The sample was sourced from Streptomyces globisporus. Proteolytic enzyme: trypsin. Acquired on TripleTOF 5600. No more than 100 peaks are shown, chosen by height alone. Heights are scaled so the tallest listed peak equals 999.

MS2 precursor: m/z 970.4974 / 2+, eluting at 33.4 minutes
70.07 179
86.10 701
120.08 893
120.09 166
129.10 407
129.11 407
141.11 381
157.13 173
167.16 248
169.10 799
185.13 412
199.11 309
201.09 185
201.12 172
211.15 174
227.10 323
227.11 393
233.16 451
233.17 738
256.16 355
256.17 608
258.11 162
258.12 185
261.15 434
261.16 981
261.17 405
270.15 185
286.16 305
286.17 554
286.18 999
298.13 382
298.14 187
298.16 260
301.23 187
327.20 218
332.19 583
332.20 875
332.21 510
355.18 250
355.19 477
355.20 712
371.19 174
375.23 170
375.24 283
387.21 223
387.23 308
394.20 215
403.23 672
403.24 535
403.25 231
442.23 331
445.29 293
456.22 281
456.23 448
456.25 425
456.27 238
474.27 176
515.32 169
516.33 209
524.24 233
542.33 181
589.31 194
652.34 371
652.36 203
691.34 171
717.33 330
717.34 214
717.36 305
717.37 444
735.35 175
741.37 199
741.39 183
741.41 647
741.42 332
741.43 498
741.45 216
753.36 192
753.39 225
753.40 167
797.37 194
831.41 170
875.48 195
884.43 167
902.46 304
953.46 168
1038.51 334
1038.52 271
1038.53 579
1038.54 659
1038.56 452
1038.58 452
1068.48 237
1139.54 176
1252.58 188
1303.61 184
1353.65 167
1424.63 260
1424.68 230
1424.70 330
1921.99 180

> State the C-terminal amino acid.
The residue is valine (V).

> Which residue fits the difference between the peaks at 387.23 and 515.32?
Delta = 128.09; match: lysine (K) (residue mass 128.09).

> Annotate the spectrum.
b2 261.16; immonium F 120.08; b3 332.20; immonium L/I 86.10; b4 403.23; y10 1038.54; y3 286.17; a2 233.16; y7 741.42; y14 1424.70; y4 387.23; b9 902.46; a4 375.24; int KTP 327.20; immonium P 70.07; y17-H2O^2 831.41; y5 515.32; y13 1353.65; int ADA 258.11

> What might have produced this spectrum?
FLAALADAEPAEPEKTPAV, probability 0.99